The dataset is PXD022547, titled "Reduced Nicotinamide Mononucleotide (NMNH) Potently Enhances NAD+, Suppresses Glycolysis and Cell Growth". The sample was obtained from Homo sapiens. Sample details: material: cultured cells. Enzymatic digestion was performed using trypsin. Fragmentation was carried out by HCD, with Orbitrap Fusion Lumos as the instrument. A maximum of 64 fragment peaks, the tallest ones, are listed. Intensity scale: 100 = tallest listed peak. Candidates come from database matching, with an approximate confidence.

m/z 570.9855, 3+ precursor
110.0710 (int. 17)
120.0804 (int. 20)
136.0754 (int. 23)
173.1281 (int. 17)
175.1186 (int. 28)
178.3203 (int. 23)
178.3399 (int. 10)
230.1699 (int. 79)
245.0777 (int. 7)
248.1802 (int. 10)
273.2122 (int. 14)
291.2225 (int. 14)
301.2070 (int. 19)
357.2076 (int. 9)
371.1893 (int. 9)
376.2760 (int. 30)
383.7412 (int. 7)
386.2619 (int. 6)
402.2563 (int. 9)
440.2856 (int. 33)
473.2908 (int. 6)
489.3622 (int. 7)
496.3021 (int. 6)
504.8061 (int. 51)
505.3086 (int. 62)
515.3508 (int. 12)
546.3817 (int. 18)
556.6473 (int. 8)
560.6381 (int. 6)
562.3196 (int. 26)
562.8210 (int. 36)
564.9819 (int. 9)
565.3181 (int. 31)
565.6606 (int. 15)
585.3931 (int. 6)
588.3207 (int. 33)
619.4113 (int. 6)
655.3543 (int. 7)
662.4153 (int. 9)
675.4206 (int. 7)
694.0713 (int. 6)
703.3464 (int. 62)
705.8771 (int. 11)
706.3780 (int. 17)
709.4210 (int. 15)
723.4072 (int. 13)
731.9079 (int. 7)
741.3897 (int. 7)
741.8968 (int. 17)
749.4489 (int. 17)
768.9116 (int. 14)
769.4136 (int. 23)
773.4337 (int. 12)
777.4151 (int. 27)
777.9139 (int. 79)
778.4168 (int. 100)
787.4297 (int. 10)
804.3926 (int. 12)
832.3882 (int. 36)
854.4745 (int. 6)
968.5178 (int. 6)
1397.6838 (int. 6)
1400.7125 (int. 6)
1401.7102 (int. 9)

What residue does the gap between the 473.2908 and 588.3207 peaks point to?
A residue mass of 115.0269, that of aspartate (D), matches the observed gap of 115.0299.

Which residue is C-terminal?
Arginine, written R.

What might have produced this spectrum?
(tmt)-ATADDELSFK(tmt)R
Match confidence: 0.99

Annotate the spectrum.
intact tag 230.1699
b5+ 703.3464
y6++ M+1 505.3086
y6++ 504.8061
b6+ 832.3882
y7++ M+1 562.8210
b4+ 588.3207
y5++ 440.2856
precursor-NH3+++ 565.3181
y1+ 175.1186
y7++ 562.3196
b10++ M+1 769.4136
imm F 120.0804
b1+ 301.2070
y10++ M+1 706.3780
y4-NH3+ 749.4489
b10++ 768.9116
a1+ 273.2122
a6+ 804.3926
y2-NH3+ 515.3508
y10++ 705.8771
b2+ 402.2563
precursor-H2O+++ 564.9819
y3-NH3+ 662.4153
y4++ 383.7412
y9++ 655.3543
b3+ 473.2908

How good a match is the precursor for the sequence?
The expected m/z is 570.9857, making the error -0.4 ppm.

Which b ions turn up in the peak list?
b1, b2, b3, b4, b5, b6 and b10.

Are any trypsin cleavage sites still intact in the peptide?
Yes, 1: after K10.